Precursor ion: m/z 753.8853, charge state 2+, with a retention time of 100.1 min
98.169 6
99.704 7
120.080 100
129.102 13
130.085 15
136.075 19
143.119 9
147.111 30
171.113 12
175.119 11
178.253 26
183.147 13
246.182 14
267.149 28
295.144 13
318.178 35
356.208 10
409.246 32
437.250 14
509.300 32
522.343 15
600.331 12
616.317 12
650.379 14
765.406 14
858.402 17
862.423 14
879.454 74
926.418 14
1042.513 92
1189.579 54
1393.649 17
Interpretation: LGFFYNDQLYVK - 99%
Calculated monoisotopic mass: 1505.7555 Da; Precursor error: +0.4 ppm; Matched intensity: 76%; Bond coverage: 10 of 11; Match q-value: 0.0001; Stretches of unproven order: Q8-L9
Fragment ions:
120.080  imm(F)
129.102  y1-H2O
130.085  y1-NH3
136.075  imm(Y)
143.119  a2
147.111  y1
171.113  b2
246.182  y2
267.149  internal-FF-CO
295.144  internal-FF
318.178  b3
409.246  y3
650.379  y5
765.406  y6
862.423  y7-NH3
879.454  y7
1042.513  y8
1189.579  y9
1393.649  y11

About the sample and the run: Recorded for this sample: organism: Saccharomyces cerevisiae. The protein sample was treated with trypsin for digestion. Fragmentation used: HCD.